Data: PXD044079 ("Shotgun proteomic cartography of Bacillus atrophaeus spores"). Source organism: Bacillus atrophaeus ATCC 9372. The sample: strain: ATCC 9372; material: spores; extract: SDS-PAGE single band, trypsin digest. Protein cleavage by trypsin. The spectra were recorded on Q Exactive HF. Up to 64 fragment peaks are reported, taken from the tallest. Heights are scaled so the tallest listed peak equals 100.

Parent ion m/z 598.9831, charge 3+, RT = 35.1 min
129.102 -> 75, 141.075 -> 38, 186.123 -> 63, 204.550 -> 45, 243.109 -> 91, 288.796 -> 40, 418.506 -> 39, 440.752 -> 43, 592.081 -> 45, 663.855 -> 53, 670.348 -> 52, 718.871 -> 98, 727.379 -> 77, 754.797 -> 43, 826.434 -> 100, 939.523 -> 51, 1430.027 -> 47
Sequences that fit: {"GANVQTGEVLGVKHEEK": "probable, 90%"}
Modified residues: none
Backbone bonds with an ion: 5 of 16
Explained peaks:
129.102	y1-H2O
243.109	b3
670.348	y5
718.871	y13-NH3²⁺
727.379	y13²⁺
826.434	y7
939.523	y8